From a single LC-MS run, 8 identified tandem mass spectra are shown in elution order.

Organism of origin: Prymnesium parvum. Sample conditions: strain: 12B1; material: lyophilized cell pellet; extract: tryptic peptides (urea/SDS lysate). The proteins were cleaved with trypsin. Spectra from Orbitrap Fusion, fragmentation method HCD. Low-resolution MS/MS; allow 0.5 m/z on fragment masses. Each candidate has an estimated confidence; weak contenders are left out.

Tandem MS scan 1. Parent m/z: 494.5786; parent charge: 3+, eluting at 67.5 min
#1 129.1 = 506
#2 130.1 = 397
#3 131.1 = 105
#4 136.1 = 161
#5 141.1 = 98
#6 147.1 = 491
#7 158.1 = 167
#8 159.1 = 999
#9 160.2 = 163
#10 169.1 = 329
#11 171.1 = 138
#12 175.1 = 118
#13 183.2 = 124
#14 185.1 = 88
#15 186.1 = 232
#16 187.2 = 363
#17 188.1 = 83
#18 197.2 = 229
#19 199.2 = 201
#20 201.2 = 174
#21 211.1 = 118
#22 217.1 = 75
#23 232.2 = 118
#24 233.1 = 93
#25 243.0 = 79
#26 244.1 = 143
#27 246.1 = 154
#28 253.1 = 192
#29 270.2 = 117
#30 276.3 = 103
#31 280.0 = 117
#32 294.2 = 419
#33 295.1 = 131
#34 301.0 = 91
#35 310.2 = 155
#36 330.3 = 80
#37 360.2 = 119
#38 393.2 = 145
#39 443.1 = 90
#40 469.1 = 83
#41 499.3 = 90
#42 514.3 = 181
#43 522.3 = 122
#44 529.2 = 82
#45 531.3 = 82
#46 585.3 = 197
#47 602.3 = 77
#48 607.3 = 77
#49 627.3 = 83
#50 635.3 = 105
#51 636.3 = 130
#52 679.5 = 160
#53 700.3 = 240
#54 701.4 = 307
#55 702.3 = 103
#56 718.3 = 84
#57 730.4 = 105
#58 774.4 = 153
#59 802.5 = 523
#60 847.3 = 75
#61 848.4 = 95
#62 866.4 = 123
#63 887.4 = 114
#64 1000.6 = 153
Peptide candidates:
* LREDADM[Oxidation]LEVFK | very high
Modified residues: oxidation on M7 | Bonds covered: 9 of 11 | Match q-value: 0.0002 | From protein: Alternative oxidase (AB1Y20_011788, A0AB34IJH2) | Taxon: Prymnesium parvum
Peak annotations: 129.1 -> y1-H2O, 147.1 -> y1, 197.2 -> y3^2, 253.1 -> b2-NH3, 270.2 -> b2, 294.2 -> y2, 393.2 -> y3, 514.3 -> b4, 522.3 -> y4, 585.3 -> b5, 607.3 -> y10^2, 635.3 -> y5, 700.3 -> b6, 847.3 -> b7

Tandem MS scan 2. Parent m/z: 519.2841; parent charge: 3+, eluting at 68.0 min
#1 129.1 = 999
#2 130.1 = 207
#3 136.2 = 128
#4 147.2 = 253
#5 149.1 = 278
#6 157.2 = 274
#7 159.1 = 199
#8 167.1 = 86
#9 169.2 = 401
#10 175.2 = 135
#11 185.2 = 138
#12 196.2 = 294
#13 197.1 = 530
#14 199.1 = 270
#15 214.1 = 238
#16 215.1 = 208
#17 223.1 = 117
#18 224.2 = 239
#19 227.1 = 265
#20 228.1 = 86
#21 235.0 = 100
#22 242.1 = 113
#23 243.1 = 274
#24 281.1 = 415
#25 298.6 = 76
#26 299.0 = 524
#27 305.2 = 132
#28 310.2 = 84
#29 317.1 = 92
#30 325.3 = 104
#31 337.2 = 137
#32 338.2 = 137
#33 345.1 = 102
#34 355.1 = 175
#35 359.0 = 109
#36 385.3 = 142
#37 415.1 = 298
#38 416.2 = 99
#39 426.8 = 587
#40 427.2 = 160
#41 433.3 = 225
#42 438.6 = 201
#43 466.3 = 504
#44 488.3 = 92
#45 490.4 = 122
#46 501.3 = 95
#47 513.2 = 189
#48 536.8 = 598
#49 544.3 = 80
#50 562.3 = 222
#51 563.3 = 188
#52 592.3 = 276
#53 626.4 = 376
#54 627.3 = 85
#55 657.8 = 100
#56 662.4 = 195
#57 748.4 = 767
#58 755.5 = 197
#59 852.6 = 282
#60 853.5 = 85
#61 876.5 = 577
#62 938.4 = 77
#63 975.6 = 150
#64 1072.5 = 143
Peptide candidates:
* QLLEPVKWEQGTK | very high
Modified residues: none | Bonds covered: 9 of 12 | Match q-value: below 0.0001
Peak annotations: 129.1 -> y1-H2O, 147.2 -> y1, 159.1 -> imm W, 214.1 -> a2, 224.2 -> b2-H2O, 242.1 -> b2, 305.2 -> y3, 337.2 -> b3-H2O, 338.2 -> b3-NH3, 433.3 -> y4, 466.3 -> b4-H2O, 488.3 -> y8^2, 536.8 -> y9^2, 544.3 -> y5-H2O, 562.3 -> y5, 626.4 -> b10^2, 657.8 -> y11^2, 662.4 -> b6-H2O, 748.4 -> y6, 876.5 -> y7, 975.6 -> y8, 1072.5 -> y9

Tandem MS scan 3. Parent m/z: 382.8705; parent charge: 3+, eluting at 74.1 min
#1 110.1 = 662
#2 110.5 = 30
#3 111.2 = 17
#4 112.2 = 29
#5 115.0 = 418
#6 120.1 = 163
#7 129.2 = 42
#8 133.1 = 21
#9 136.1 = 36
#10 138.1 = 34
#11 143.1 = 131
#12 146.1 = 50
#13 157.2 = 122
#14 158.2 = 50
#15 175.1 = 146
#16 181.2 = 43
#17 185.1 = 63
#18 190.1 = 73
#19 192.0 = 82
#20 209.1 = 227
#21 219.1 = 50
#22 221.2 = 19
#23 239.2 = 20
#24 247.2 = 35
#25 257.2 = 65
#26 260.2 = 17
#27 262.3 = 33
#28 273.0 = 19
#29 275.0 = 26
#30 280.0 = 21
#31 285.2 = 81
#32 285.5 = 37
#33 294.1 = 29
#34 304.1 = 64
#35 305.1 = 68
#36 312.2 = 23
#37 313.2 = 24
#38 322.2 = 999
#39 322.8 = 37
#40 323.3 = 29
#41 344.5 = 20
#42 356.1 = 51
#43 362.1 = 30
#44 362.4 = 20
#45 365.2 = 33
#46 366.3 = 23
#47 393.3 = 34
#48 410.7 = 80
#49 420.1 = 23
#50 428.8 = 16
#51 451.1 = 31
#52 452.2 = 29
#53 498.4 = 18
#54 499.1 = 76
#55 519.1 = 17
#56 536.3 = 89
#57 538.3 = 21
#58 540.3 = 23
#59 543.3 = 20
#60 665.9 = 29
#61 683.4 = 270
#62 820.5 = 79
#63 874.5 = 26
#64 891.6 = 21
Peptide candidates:
* AALAHFVDFR | very high
Modified residues: none | Bonds covered: 8 of 9 | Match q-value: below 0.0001 | From protein: DNA topoisomerase (ATP-hydrolyzing) (AB1Y20_011165, A0AB34INT5) | Taxon: Prymnesium parvum
Peak annotations: 110.1 -> imm H, 115.0 -> a2, 120.1 -> imm F, 143.1 -> b2, 157.2 -> y1-H2O, 175.1 -> y1, 322.2 -> y2, 410.7 -> y6^2, 536.3 -> y4, 538.3 -> y9^2, 683.4 -> y5, 820.5 -> y6, 874.5 -> y7-NH3, 891.6 -> y7

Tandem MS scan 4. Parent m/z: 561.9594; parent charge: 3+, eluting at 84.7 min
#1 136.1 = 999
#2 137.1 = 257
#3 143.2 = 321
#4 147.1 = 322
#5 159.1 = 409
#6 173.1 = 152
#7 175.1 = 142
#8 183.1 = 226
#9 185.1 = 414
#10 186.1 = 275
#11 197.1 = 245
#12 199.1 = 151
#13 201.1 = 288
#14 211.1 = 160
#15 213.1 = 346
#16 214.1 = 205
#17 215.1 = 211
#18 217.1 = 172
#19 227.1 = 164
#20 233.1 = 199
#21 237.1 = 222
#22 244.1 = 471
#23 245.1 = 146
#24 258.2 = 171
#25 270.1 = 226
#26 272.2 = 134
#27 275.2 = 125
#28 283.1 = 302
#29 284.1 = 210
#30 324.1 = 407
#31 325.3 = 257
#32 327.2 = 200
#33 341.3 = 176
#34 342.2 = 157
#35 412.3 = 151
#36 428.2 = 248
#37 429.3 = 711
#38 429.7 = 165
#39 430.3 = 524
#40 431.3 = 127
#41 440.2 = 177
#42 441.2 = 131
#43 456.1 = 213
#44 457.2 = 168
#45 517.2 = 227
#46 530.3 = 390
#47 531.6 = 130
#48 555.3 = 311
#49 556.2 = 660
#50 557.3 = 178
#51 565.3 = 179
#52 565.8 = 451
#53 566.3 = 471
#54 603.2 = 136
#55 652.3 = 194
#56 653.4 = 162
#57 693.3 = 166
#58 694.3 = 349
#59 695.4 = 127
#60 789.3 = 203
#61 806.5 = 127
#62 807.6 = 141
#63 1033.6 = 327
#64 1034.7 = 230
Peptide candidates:
* DPGWVPPELYTPGKK | very high
Modified residues: none | Bonds covered: 10 of 14 | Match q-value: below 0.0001 | From protein: Uncharacterized protein (AB1Y20_017495, A0AB34JNG4) | Taxon: Prymnesium parvum
Peak annotations: 136.1 -> imm Y, 147.1 -> y1, 159.1 -> imm W, 185.1 -> a2, 213.1 -> b2, 258.2 -> y2-NH3, 270.1 -> b3, 275.2 -> y2, 412.3 -> y4-NH3, 428.2 -> a4, 429.3 -> y4, 440.2 -> b8^2, 456.1 -> b4, 530.3 -> y5, 555.3 -> b5, 556.2 -> parent-H2O^3, 565.3 -> y10^2, 652.3 -> b6, 806.5 -> y7

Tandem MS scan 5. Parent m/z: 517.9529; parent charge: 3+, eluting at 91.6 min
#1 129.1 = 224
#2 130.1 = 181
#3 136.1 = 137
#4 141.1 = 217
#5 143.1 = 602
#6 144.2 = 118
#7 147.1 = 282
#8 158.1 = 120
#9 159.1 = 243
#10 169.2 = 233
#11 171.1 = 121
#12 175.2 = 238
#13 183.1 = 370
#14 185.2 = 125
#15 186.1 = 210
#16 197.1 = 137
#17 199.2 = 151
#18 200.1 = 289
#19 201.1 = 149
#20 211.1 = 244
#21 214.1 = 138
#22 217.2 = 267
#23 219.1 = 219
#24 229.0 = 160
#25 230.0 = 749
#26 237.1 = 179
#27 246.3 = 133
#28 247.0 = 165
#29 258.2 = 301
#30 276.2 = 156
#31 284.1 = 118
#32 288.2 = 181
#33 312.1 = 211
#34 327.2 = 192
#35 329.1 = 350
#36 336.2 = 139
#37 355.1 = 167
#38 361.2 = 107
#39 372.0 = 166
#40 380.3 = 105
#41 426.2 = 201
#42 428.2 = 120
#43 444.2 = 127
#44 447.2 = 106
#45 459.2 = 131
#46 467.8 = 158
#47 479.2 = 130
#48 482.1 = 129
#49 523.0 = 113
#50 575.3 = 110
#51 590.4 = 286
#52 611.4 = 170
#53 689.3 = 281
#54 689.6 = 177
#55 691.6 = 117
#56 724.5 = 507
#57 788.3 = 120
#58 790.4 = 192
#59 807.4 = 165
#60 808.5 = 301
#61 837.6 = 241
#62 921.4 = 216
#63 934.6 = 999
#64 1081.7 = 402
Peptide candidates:
* AADNVFPIIEHVVK | very high
Modified residues: none | Bonds covered: 9 of 13 | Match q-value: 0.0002 | From protein: adenosylhomocysteine nucleosidase (AB1Y20_003143, A0AB34JDG5) | Taxon: Prymnesium parvum
Peak annotations: 143.1 -> b2, 147.1 -> y1, 230.0 -> a3, 246.3 -> y2, 258.2 -> b3, 355.1 -> b4-NH3, 467.8 -> y8^2, 611.4 -> y5, 724.5 -> y6, 837.6 -> y7, 934.6 -> y8, 1081.7 -> y9

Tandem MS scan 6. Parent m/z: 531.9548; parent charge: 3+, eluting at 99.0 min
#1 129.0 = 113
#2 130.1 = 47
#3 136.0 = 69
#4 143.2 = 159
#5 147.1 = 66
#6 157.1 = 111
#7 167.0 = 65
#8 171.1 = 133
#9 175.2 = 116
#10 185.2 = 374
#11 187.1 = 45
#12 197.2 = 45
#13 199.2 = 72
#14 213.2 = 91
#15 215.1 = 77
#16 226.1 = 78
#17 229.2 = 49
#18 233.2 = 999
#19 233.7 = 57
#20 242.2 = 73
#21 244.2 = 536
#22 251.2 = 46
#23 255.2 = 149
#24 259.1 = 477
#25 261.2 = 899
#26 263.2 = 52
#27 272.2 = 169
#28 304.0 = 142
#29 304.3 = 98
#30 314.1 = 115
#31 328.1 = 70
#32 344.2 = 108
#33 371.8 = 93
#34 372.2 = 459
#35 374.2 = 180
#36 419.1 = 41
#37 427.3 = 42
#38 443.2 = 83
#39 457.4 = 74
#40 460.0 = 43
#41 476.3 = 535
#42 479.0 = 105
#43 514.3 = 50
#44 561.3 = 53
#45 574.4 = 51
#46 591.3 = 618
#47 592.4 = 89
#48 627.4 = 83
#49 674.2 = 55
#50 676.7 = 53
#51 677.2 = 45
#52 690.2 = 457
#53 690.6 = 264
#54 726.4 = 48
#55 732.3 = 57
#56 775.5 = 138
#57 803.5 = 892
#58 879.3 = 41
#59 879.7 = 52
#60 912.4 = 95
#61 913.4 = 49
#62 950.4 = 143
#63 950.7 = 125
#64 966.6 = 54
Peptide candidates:
* AAVVDLLHTIAADER | high
Modified residues: none | Bonds covered: 10 of 14 | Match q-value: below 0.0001 | From protein: BLUF domain-containing protein (AB1Y20_011918, A0AB34INA6) | Taxon: Prymnesium parvum
Peak annotations: 143.2 -> b2, 157.1 -> y1-H2O, 171.1 -> b4^2, 175.2 -> y1, 242.2 -> b3, 304.0 -> y2, 419.1 -> y3, 561.3 -> y5, 627.4 -> y11^2, 674.2 -> y6, 726.4 -> y13^2, 775.5 -> y7, 912.4 -> y8, 913.4 -> y8 M+1

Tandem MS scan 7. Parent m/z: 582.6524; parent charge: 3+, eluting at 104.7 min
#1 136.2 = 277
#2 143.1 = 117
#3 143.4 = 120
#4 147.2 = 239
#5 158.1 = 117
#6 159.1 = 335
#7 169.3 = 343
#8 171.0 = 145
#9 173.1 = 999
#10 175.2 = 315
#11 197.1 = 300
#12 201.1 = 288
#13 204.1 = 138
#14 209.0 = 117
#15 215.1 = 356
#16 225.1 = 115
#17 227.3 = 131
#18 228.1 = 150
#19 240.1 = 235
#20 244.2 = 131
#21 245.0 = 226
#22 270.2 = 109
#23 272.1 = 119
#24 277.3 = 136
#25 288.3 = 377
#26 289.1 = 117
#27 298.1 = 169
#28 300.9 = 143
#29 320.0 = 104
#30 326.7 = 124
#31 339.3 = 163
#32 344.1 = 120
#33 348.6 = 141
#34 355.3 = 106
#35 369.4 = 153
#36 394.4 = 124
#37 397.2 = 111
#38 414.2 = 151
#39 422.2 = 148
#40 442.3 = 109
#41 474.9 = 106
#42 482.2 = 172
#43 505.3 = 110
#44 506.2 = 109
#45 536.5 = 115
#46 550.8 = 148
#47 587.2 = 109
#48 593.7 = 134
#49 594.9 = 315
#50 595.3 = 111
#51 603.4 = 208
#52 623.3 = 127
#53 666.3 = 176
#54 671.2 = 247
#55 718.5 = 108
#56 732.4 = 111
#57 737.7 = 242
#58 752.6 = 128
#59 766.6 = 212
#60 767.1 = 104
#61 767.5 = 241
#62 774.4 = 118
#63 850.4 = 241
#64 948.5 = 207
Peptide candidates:
* EIEGEPAAVLALALHGR | very high
Modified residues: none | Bonds covered: 8 of 16 | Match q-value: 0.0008 | From protein: Uncharacterized protein (AB1Y20_008040, A0AB34ITG7) | Taxon: Prymnesium parvum
Peak annotations: 158.1 -> y1-NH3, 175.2 -> y1, 215.1 -> a2, 225.1 -> b2-H2O, 277.3 -> y5^2, 344.1 -> a3, 369.4 -> y3 or y7^2, 482.2 -> y4, 505.3 -> b10^2, 594.9 -> y12^2, 666.3 -> y6, 752.6 -> y15^2, 850.4 -> y8

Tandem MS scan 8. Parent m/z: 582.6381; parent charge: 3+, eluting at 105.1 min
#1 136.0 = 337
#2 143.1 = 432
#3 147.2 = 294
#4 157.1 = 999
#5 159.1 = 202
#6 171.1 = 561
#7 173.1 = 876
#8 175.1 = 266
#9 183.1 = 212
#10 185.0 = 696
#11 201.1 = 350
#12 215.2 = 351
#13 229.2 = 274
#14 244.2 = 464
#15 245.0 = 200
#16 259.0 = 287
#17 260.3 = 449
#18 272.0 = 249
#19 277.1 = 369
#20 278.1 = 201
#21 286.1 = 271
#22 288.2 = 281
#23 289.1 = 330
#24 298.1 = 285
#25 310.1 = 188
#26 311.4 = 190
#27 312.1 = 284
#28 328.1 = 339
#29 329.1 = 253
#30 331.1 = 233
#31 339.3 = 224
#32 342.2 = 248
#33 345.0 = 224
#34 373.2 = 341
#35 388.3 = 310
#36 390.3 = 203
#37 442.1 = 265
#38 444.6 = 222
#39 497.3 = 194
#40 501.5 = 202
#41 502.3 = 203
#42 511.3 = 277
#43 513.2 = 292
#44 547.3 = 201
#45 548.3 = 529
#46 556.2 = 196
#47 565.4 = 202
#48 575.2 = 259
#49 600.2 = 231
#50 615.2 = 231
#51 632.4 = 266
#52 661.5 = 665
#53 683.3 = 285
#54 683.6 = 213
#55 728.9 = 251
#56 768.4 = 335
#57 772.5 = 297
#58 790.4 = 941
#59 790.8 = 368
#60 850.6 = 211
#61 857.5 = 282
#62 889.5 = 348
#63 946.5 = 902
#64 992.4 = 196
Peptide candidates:
* VGTVQDTVGVELC[Carbamidomethyl]GALK | very high
Modified residues: carbamidomethylation on C13 | Bonds covered: 10 of 16 | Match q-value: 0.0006 | From protein: Glycerol-3-phosphate dehydrogenase [NAD(+)] (AB1Y20_005393, A0AB34J407) | Taxon: Prymnesium parvum
Peak annotations: 147.2 -> y1, 157.1 -> b2, 260.3 -> y2, 331.1 -> y3, 339.3 -> b4-H2O, 388.3 -> y4, 548.3 -> y5, 600.2 -> b6 or b12^2, 661.5 -> y6, 683.3 -> b7-H2O, 790.4 -> y7, 857.5 -> b9, 889.5 -> y8, 946.5 -> y9